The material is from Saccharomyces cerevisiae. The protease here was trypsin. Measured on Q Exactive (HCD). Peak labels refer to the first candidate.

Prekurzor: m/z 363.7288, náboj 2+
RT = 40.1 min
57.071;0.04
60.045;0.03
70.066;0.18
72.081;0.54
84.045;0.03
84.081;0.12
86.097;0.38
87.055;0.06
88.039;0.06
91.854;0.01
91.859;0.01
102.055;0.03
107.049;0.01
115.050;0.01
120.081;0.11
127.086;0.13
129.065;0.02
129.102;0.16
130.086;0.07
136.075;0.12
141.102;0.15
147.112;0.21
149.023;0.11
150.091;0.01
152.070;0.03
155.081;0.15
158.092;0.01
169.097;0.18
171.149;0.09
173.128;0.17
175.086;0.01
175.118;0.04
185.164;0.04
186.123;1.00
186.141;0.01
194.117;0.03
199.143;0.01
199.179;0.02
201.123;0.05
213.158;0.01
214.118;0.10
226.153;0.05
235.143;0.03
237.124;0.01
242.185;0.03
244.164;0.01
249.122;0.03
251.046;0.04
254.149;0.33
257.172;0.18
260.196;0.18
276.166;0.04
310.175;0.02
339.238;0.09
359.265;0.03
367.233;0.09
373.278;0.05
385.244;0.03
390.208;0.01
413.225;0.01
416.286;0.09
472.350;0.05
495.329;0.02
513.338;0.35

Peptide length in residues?
Residues: 7.

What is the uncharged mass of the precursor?
Multiplying (m/z − 1.00728) by 2 gives a neutral mass of 725.443 Da.

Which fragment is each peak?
[(70.066, "immonium P"), (72.081, "immonium V"), (84.081, "immonium K-NH3"), (86.097, "immonium L/I"), (87.055, "a1"), (127.086, "int PG-CO"), (129.102, "y1-H2O"), (130.086, "y1-NH3"), (147.112, "y1"), (155.081, "int PG"), (185.164, "int VL-CO"), (186.123, "a2"), (213.158, "int VL"), (214.118, "b2"), (242.185, "y2-H2O"), (254.149, "int VPG"), (257.172, "y5^2"), (260.196, "y2"), (359.265, "y3"), (367.233, "int PGVL"), (416.286, "y4"), (513.338, "y5")]

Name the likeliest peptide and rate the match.
1) NVPGVLK, 0.99

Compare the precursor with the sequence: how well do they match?
From the calculated m/z, 363.7291, an error of -0.7 ppm follows.